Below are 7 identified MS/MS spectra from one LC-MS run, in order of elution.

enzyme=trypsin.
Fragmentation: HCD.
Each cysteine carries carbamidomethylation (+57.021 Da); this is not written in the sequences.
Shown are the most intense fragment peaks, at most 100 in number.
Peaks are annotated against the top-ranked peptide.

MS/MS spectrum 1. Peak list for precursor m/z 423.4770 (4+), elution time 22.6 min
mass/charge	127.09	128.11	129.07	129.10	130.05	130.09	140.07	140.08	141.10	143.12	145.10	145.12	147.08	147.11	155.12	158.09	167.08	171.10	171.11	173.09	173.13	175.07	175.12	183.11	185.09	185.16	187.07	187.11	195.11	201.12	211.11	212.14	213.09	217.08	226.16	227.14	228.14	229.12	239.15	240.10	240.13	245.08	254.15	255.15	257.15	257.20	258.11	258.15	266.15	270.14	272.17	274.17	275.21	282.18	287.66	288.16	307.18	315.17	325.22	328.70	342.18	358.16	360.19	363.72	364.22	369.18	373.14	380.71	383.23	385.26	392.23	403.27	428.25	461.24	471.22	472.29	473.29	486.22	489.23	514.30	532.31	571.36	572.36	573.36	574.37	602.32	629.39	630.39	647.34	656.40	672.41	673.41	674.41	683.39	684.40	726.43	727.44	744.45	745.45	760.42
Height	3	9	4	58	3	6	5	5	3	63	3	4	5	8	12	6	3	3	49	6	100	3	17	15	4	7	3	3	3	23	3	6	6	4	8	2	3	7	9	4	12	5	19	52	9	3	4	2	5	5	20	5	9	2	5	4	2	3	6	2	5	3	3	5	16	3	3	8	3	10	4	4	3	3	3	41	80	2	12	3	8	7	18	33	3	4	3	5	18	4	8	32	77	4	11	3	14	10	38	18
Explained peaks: {"129.10": "y1-H2O", "130.09": "y1-NH3", "147.08": "a2", "147.11": "y1", "175.07": "b2", "257.20": "y2-H2O", "275.21": "y2", "315.17": "y5-H2O++", "342.18": "b4-H2O", "360.19": "b4", "380.71": "y6++", "385.26": "y3-H2O", "403.27": "y3", "461.24": "a5", "471.22": "b5-H2O", "489.23": "b5", "514.30": "y4-H2O", "532.31": "y4", "602.32": "b6", "647.34": "y5", "760.42": "y6"}
Call: SSKGELETVLDEQKK (confidence 90%)
Molecular formula: C71H123N19O28 | Precursor error: +0.2 ppm | Backbone bonds with an ion: 10 of 14 | Stretches of unproven order: K3-G4, E7-V9

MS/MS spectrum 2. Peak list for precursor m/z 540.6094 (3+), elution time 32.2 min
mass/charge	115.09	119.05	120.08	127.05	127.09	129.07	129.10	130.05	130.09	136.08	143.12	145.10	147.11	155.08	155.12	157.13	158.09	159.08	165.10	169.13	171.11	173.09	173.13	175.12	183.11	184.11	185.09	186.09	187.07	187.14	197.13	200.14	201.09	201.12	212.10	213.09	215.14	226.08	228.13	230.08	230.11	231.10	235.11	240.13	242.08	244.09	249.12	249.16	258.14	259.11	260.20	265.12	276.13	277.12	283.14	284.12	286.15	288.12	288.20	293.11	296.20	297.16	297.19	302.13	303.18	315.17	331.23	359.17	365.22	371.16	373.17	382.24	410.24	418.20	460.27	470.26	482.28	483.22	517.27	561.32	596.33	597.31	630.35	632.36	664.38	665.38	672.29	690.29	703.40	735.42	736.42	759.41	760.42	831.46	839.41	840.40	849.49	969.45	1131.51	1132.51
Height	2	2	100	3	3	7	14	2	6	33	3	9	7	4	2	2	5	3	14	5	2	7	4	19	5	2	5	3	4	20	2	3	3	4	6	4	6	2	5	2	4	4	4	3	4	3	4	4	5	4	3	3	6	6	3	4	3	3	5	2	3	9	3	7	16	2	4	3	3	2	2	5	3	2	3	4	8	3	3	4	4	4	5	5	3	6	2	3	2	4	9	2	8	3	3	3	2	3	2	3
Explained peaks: {"129.10": "y1-H2O", "130.09": "y1-NH3", "145.10": "a2", "147.11": "y1", "155.08": "b2-H2O", "173.09": "b2", "260.20": "y2", "284.12": "b3-H2O", "302.13": "b3", "331.23": "y3", "460.27": "y4", "561.32": "y5", "632.36": "y6", "672.29": "b7-H2O", "690.29": "b7", "703.40": "y7", "760.42": "y8", "831.46": "y9"}
Call: TAETTGEVAGAATEALK (confidence 90%)
Molecular formula: C67H114N18O28 | Precursor error: +0.8 ppm | Backbone bonds with an ion: 12 of 16 | Stretches of unproven order: T1-A2, T4-E7
Further peaks fit a co-eluting peptide: FQTLYENENGHIR, charge 3, m/z 540.93; its peaks: y1 175.12, b2 276.13, y2 288.20, y4 482.28, y5 596.33, y7 839.41, y9 1131.51

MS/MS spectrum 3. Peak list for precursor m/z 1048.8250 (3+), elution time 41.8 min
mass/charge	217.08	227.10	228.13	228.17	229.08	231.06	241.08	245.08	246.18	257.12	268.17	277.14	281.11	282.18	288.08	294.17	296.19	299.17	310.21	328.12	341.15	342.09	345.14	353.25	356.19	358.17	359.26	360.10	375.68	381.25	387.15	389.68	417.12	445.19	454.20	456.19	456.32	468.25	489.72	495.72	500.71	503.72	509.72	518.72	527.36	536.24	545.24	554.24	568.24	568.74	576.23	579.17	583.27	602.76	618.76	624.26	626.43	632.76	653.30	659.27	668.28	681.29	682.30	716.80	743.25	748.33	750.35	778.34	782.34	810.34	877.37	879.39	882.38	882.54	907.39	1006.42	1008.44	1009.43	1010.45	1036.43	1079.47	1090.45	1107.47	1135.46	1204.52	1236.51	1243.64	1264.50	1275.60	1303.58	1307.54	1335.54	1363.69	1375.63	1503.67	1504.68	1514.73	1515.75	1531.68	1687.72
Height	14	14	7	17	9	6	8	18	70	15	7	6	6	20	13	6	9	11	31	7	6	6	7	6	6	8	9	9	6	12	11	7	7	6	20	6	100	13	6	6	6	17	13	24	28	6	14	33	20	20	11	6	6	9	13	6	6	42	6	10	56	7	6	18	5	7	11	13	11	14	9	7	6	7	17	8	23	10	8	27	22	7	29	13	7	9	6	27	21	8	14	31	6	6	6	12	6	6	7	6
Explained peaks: {"228.17": "y2-H2O", "229.08": "b2", "246.18": "y2", "257.12": "internal GAQ", "268.17": "internal APV", "282.18": "internal API", "288.08": "internal GDD", "296.19": "internal PVV", "299.17": "internal AQV", "310.21": "internal PIV", "342.09": "internal DDE-H2O", "345.14": "internal DTGA", "356.19": "internal GAQV", "358.17": "internal TGAQ", "359.26": "y3", "360.10": "internal DDE", "381.25": "internal VAPI", "387.15": "internal VGDD", "417.12": "internal GDDE", "456.32": "y4", "468.25": "internal PVVGD", "503.72": "b8++", "527.36": "y5", "568.24": "b9++", "568.74": "b9++ 13C", "583.27": "internal PVVGDD", "626.43": "y6", "632.76": "b10++", "659.27": "b11-H2O++", "668.28": "b11++", "716.80": "b12++", "748.33": "b6", "778.34": "internal PEHREE", "877.37": "b7", "882.54": "y9", "1006.42": "b8", "1107.47": "a9", "1135.46": "b9", "1236.51": "a10", "1264.50": "b10", "1307.54": "a11", "1335.54": "b11", "1503.67": "a13", "1514.73": "y15", "1531.68": "b13"}
Call: (ac)-ADPEHREEEEAPVVGDDEDTGAQVAPIVK (confidence 99%)
Molecular formula: C132H206N36O53 | Precursor error: +0.0 ppm | Backbone bonds with an ion: 16 of 28 | Stretches of unproven order: A1-D2, P3-R6, G15-T20, G21-Q23, V28-K29

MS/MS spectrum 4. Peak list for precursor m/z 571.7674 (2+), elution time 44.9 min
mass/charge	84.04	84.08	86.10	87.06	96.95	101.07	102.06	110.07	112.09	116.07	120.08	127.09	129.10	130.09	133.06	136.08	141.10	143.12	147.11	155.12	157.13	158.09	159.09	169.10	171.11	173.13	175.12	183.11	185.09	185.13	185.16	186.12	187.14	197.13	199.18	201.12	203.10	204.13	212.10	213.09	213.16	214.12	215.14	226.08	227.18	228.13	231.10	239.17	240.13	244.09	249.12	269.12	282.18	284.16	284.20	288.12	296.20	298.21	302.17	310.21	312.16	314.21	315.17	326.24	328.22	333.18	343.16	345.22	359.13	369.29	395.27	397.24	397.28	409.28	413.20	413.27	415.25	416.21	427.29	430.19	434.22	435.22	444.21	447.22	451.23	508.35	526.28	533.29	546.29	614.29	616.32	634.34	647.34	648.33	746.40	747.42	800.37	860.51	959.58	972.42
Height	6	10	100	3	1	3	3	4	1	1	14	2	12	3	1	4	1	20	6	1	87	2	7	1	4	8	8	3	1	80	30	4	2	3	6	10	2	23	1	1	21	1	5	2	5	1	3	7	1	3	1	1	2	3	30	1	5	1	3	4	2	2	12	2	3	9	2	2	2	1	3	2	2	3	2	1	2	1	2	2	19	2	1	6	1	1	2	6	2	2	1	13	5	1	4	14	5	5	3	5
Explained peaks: {"84.04": "immonium E-H2O", "102.06": "immonium E", "112.09": "immonium R-NH3", "120.08": "immonium F", "136.08": "immonium Y", "143.12": "a2", "158.09": "y1-NH3", "159.09": "immonium W", "171.11": "b2", "175.12": "y1", "228.13": "b3", "315.17": "a4", "343.16": "b4", "451.23": "y3", "614.29": "y4", "800.37": "y5", "972.42": "y7"}
Call: AVGDWYFER (confidence 90%)
Molecular formula: C54H71N13O15 | Precursor error: +0.9 ppm | Backbone bonds with an ion: 6 of 8 | Stretches of unproven order: A1-V2, F7-E8

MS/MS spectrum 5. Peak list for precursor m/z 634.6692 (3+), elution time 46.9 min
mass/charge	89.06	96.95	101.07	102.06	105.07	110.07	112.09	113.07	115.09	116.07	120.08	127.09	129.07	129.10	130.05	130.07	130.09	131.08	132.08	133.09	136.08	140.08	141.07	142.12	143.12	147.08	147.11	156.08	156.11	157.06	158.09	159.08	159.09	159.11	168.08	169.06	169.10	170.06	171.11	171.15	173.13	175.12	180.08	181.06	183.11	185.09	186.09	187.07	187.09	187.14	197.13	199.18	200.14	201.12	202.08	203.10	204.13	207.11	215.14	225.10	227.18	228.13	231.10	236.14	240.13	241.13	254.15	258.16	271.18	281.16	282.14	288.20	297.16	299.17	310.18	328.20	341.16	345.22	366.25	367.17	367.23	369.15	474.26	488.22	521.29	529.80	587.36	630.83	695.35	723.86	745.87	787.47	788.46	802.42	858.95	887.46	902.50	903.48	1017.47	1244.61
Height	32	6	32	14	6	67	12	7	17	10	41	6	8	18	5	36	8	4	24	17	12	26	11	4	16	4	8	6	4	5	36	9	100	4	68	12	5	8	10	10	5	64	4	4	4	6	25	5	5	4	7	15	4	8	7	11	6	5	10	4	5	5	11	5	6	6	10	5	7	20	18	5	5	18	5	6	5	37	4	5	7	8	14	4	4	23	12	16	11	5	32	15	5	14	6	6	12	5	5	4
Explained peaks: {"101.07": "a1", "102.06": "immonium E", "112.09": "immonium R-NH3", "158.09": "a2", "168.08": "b2-H2O", "169.06": "b2-NH3", "175.12": "y1", "186.09": "b2", "271.18": "a3", "281.16": "b3-H2O", "282.14": "b3-NH3", "288.20": "y2", "299.17": "b3", "328.20": "y3-NH3", "345.22": "y3", "474.26": "y4", "521.29": "y9-NH3++", "529.80": "y9++", "630.83": "y11++", "695.35": "y12++", "745.87": "y13++", "787.47": "y7", "802.42": "y14++", "858.95": "y15++", "887.46": "y16++", "902.50": "y8"}
Call: QGLITESDRDSIIEGLR (confidence 99%)
Molecular formula: C79H136N24O30 | Precursor error: +0.2 ppm | Backbone bonds with an ion: 13 of 16 | Stretches of unproven order: S7-D8, S11-I13

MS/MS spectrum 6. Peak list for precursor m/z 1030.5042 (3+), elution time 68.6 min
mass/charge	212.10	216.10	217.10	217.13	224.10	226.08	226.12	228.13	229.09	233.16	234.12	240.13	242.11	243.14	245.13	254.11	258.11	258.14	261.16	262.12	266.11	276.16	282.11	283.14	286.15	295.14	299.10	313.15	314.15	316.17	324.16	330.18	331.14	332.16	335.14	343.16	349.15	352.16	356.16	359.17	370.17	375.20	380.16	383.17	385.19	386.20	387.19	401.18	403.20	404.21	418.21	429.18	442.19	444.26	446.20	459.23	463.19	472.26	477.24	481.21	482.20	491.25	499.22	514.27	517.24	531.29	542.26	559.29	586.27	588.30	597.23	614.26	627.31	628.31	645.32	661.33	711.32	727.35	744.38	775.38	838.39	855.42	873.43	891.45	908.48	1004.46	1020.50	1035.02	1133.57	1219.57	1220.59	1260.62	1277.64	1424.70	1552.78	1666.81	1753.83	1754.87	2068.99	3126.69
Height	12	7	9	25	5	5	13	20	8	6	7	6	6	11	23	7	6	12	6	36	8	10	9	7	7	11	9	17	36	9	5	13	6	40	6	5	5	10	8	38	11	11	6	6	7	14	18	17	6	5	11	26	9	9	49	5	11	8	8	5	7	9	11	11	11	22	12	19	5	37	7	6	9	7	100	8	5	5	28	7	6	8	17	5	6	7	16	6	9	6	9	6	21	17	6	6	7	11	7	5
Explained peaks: {"212.10": "internal NP", "216.10": "internal SQ", "217.13": "internal PF-CO", "224.10": "internal GPS-H2O", "228.13": "internal NI", "229.09": "internal NN", "233.16": "internal IF-CO", "234.12": "internal FN-CO", "242.11": "internal GPS", "243.14": "internal NK", "245.13": "internal PF", "258.11": "internal QE", "258.14": "y2-H2O", "261.16": "internal IF", "262.12": "internal FN", "276.16": "y2", "283.14": "internal NPA", "295.14": "internal PSQ-H2O", "313.15": "internal PSQ", "314.15": "b3-H2O", "316.17": "internal PAF", "330.18": "internal SNK", "331.14": "internal FSN-H2O", "332.16": "b3", "349.15": "internal FSN", "359.17": "internal PFN", "370.17": "internal GPSQ", "375.20": "internal FNI", "386.20": "y3-H2O", "387.19": "y3-NH3", "403.20": "internal PAFS", "404.21": "y3", "418.21": "a4", "429.18": "b4-NH3", "442.19": "internal PSQE", "446.20": "b4", "463.19": "internal FSNN", "477.24": "internal FSNK", "491.25": "y4", "531.29": "a5", "542.26": "b5-NH3", "559.29": "b5", "588.30": "y5", "627.31": "y6-H2O", "628.31": "y6-NH3", "645.32": "y6", "727.35": "y7-NH3", "744.38": "y7", "775.38": "b7-H2O", "855.42": "y8-H2O", "873.43": "y8", "1004.46": "b9-NH3", "1020.50": "y9", "1035.02": "y19++", "1133.57": "y10", "1220.59": "y11", "1260.62": "y12-NH3", "1277.64": "y12", "1424.70": "y13", "1552.78": "y14", "1666.81": "y15"}
Call: SPFNIFSNNPAFSNKFGSLFEVGPSQEK (confidence 99%)
Molecular formula: C142H205N35O43 | Precursor error: -0.7 ppm | Backbone bonds with an ion: 18 of 27 | Stretches of unproven order: S1-F3, F6-N9, P10-S13, E27-K28

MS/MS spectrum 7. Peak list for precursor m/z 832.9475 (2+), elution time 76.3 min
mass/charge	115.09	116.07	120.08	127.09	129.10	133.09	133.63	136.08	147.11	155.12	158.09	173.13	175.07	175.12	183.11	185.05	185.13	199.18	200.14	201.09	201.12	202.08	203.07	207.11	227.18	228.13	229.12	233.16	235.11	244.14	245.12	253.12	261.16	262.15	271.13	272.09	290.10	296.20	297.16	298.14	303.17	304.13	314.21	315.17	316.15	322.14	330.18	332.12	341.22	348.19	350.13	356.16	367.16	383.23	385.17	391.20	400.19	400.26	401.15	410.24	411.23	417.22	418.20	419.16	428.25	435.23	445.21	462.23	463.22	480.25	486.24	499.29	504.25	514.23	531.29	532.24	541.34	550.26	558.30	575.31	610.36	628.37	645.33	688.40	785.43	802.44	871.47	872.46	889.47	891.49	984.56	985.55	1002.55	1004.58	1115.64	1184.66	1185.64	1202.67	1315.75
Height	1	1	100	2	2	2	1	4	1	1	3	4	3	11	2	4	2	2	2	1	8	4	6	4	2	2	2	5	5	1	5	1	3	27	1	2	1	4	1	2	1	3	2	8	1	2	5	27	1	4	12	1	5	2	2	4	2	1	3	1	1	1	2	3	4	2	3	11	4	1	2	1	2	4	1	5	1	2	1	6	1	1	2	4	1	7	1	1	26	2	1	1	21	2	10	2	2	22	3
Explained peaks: {"120.08": "immonium F", "158.09": "y1-NH3", "173.13": "internal LS-CO", "175.07": "a2", "175.12": "y1", "183.11": "internal LS-H2O", "185.05": "b2-H2O", "185.13": "internal IA", "199.18": "internal LL-CO", "200.14": "internal NL-CO", "201.09": "internal AE", "201.12": "internal LS", "202.08": "internal SN", "203.07": "b2", "207.11": "internal SF-CO", "227.18": "internal LL", "228.13": "internal NL", "233.16": "internal FL-CO", "235.11": "internal SF", "244.14": "y2-H2O", "245.12": "y2-NH3", "261.16": "internal FL", "262.15": "y2", "296.20": "internal LSL-H2O", "297.16": "internal LSN-H2O", "314.21": "internal LSL", "315.17": "internal LSN", "322.14": "a3", "330.18": "internal SFL-H2O", "332.12": "b3-H2O", "348.19": "internal SFL", "350.13": "b3", "391.20": "y3", "428.25": "internal LLSN", "445.21": "b4-H2O", "462.23": "y4", "532.24": "b5-H2O", "575.31": "y5", "688.40": "y6", "802.44": "y7", "889.47": "y8", "1002.55": "y9", "1115.64": "y10", "1184.66": "y11-H2O", "1185.64": "b11-H2O", "1202.67": "y11", "1315.75": "y12"}
Call: DSFLSLLSNLIAESR (confidence 99%)
Molecular formula: C73H121N19O25 | Precursor error: +1.4 ppm | Backbone bonds with an ion: 13 of 14 | Stretches of unproven order: D1-S2